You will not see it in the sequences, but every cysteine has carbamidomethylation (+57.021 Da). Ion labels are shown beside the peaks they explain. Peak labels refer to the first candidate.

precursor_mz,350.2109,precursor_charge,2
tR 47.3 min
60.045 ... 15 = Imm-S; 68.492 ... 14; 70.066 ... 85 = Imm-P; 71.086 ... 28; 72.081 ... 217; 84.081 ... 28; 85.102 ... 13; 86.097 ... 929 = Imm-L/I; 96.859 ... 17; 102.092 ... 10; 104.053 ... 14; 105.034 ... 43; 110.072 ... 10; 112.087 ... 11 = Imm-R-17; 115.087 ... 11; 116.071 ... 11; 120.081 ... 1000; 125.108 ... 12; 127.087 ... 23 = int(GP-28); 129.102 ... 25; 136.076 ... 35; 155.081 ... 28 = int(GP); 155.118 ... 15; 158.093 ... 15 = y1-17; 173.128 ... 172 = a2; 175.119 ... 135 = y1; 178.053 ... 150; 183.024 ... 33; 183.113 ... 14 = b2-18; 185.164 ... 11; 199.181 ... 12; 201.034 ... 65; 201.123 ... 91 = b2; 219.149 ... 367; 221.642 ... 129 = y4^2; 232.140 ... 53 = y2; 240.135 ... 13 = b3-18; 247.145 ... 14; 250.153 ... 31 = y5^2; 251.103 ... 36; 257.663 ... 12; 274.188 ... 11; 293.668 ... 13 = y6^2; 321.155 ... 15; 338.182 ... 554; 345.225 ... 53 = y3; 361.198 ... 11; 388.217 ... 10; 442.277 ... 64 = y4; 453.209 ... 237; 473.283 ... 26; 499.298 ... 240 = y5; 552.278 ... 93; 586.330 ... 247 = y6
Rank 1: LSGPLGR (99%)
Elemental formula: C30H54N10O9 | Theoretical neutral mass: 698.4075 Da | Precursor error: -0.4 ppm | Matched intensity: 43% | Bond coverage: 6 of 6 | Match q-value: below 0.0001 | Protein: Outer-membrane lipoprotein LolB (lolB, P42812) | Residues: 81-87 | Organism: Pseudomonas aeruginosa | Observed mass: 698.407 Da

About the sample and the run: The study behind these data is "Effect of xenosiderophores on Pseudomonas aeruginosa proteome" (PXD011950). The sample material stems from Pseudomonas aeruginosa PAO1. Cells lysed by sonication; protein precipitated with ammonium acetate in methanol, reduced, alkylated and digested with trypsin; nanoLC-MS/MS on an EASY-nLC 1000 with a Q Exactive Plus, label-free shotgun proteomics. Experimental condition: strain: PAO1; material: cell lysate; medium: iron-starvation medium. Digested with trypsin.